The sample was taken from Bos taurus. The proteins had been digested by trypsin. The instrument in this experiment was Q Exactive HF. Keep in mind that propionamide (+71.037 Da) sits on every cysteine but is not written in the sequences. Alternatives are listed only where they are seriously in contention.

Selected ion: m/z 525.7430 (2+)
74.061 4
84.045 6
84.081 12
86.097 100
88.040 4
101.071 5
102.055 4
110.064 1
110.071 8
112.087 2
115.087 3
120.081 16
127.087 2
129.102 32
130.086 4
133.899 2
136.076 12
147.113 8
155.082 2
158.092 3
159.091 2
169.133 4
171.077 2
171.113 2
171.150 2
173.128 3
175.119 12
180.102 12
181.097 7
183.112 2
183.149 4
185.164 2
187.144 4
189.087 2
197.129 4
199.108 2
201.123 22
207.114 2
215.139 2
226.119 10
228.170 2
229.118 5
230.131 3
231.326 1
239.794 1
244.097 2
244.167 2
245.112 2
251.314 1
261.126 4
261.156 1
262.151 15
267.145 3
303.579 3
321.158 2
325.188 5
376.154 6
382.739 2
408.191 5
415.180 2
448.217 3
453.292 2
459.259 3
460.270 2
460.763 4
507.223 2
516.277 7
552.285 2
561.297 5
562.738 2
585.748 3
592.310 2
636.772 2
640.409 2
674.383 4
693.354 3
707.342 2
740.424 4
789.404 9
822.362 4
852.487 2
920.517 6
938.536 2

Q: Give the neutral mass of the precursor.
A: 1049.471 Da = 2 × (m/z − 1.00728).

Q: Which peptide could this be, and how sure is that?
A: {"DLDDALSCK": "high, 99%"}

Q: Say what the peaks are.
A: 147.11 -> y(1), 321.16 -> y(2), 408.19 -> y(3), 592.31 -> y(5), 707.34 -> y(6), 822.36 -> y(7), 229.12 -> b(2), 129.10 -> y(1)-H2O, 130.09 -> y(1)-NH3, 88.04 -> a(1), 201.12 -> a(2), 415.18 -> int LDDA, 84.08 -> immonium K-NH3, 86.10 -> immonium L/I
Apparently also in the isolation window: LM[Oxidation]DLLADSR [z=2] - 175.12 -> y(1), 261.13 -> b(2), 262.15 -> y(2), 376.15 -> b(3), 448.22 -> y(4), 561.30 -> y(5), 674.38 -> y(6), 789.40 -> y(7)